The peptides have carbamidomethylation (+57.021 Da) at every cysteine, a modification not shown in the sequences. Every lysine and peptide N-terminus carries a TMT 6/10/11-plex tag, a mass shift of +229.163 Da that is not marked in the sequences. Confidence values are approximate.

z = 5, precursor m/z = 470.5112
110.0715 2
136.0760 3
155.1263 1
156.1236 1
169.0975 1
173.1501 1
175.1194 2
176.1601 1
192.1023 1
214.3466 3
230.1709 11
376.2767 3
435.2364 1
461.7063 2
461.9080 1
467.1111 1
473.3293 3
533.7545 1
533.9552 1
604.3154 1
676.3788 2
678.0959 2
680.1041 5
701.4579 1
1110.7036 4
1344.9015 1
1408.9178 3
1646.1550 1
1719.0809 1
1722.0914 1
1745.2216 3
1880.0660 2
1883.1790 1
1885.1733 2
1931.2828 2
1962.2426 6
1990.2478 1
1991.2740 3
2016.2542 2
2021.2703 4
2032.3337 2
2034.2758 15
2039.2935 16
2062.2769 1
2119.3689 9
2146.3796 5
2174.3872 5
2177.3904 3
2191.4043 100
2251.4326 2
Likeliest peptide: STGEVTKKKPK (confidence 0.90)
PTMs: only the fixed ones | Monoisotopic mass: 2347.5177 Da | Precursor mass error: +0.8 ppm | Share of listed intensity explained: 11% | Bonds covered: 6 of 10 | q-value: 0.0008 | Species: Homo sapiens | Measured neutral mass: 2347.520 Da | Order taken from the database: G3-E4, T6-K9
Ions assigned:
mz,ion
376.2767,y1
473.3293,y2
1646.1550,y6
1745.2216,y7
1931.2828,y9
2032.3337,y10
604.3154,b4
467.1111,precursor-17(5+)
230.1709,tag ion

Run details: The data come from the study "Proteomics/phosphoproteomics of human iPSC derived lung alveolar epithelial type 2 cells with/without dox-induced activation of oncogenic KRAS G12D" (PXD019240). The sample derives from Homo sapiens. Conditions of this sample: strain: iPSC line with NKX2-1 GFP and SFTPC tdTomato reporters; material: iPSC-derived alveolar epithelial type 2 cells; genotype: doxycycline-inducible KRAS G12D in AAVS1; extract: whole proteome; tmt mix: doxycycline vs vehicle. Proteins were subjected to digestion with trypsin. Instrument | Q Exactive HF-X. The peak lists were processed by MaxQuant, which moves fragments of known charge to their 1+ m/z.